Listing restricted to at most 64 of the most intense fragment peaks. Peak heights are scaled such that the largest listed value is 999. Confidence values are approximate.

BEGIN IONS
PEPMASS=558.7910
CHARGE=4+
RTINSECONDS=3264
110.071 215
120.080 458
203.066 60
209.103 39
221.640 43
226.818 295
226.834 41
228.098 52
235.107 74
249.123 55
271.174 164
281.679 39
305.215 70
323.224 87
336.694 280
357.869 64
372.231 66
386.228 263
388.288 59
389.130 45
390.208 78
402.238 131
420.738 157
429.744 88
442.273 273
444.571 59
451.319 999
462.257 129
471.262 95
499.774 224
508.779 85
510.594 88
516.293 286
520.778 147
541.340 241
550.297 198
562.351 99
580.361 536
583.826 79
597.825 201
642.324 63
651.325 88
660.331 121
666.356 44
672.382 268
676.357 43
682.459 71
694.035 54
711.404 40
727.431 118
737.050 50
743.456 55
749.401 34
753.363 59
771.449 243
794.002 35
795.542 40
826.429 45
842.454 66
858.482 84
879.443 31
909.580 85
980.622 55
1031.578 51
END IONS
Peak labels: y1 +K[TMTpro] (451.319), y2 +E (580.361), y3 +F (727.431), y4 +D (842.454), b1 +[TMTpro]-H (442.273), b1++ (221.640), b2 +V (541.340), b2++ (271.174), b3 +M (672.382), b3++ (336.694), b4 +V (771.449), b4++ (386.228), b5 +S (858.482), b5++ (429.744), b7++ +TG (508.779), b10++ +TSD (660.331), b12++ +AD (753.363), y2-H2O (562.351), y2-H2O++ (281.679), b5-H2O++ (420.738), b6-H2O++ (471.262), b7-H2O++ (499.774), b8-H2O++ (550.297), b10-H2O++ (651.325), a4 (743.456), internal SD (203.066), internal SDAD (389.130), imm(H) (110.071), imm(F) (120.080), cleaved tag (305.215)
Best match: [TMTpro]-HVMVSTGTSDADFEK[TMTpro]
Confidence in the match: very strong
Modified residues: a TMTpro tag on the N-terminus and a TMTpro tag on K15
Chemical formula: C84[13C]14H156N20[15N]4O32S
Share of listed intensity explained: 67%
Bonds covered: 11 of 14
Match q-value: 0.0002
Observed mass: 2231.135 Da
Residues whose order the peaks leave open: T6-G7, T8-D10

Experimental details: Digested with trypsin. Analysis was carried out on Orbitrap Fusion Lumos.